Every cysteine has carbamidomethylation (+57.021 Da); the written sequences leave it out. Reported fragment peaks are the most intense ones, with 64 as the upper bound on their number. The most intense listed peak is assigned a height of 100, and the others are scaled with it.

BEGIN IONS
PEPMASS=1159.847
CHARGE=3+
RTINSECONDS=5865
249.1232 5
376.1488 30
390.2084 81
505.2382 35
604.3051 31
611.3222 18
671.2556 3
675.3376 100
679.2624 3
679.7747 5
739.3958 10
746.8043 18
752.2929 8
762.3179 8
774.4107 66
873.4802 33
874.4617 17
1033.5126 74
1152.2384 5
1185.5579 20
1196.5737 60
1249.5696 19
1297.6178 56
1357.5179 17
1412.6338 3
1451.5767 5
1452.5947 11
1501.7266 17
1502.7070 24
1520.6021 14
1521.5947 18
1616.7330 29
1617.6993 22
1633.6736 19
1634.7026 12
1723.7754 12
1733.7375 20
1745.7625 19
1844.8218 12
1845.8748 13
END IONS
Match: FTYNCDGHTFNYLVEDGFTYCVVAVDSAGR [high, 99%]
Calculated mass: 3476.5078 Da
Observed mass: 3476.519 Da
What each peak is: 390.2084 = y4, 505.2382 = y5, 604.3051 = y6, 675.3376 = y7, 774.4107 = y8, 873.4802 = y9, 1033.5126 = y10, 1196.5737 = y11, 1297.6178 = y12, 1501.7266 = y14, 1616.7330 = y15, 1745.7625 = y16, 1844.8218 = y17, 249.1232 = b2, 1357.5179 = b11, 679.2624 = b11++, 1520.6021 = b12, 1633.6736 = b13, 752.2929 = b12-NH3++, 1521.5947 = b12 13C

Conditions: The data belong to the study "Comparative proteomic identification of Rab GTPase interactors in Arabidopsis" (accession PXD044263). Biological source: Arabidopsis thaliana. Experimental condition: strain: Col-0; material: roots; treatment: naphthyl acetic acid; dose: 5 µM; time: 3 days after treatment (17 days growth); medium: 0.3x Murashige and Skoog, 1% sucrose, liquid; extract: anti-GFP co-immunoprecipitation of crosslinked microsomes. Protein cleavage by trypsin. Measurements were performed with Q Exactive as the instrument.